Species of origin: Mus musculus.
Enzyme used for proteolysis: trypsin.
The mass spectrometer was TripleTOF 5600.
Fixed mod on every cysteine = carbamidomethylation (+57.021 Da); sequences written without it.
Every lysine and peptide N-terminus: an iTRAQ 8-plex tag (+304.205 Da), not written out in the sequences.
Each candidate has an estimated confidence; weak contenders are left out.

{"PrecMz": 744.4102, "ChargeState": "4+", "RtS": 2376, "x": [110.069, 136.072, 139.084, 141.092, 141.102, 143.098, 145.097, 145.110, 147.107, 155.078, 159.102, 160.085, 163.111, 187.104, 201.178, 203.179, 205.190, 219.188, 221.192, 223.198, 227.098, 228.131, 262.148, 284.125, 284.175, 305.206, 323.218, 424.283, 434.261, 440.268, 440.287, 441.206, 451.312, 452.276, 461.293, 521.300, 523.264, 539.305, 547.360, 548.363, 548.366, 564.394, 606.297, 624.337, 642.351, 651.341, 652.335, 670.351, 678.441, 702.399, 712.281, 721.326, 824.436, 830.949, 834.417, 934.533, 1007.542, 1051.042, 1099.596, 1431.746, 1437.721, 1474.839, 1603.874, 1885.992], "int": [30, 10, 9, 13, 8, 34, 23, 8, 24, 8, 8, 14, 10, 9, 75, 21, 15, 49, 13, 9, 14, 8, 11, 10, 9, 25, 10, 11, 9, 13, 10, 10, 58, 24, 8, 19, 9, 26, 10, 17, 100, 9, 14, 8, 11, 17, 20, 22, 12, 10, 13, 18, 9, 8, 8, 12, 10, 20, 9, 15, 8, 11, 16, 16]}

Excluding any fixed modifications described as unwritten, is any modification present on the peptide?
No modification to report.

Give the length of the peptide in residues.
Length: 19 residues.

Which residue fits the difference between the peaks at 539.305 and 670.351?
The difference is 131.046, which corresponds to methionine (M), residue mass 131.040.

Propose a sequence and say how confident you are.
#1 FSMPGFKAEGPEVDVNLPK (99%)

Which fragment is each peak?
548.366  y2
451.312  y1
539.305  b2
452.276  b1
670.351  b3
652.335  b3-H2O
1051.042  b14++
521.300  b2-H2O
1603.874  b9
642.351  a3
1474.839  b8
424.283  a1
284.125  internal EGP
702.399  b7++
824.436  b5
830.949  b10++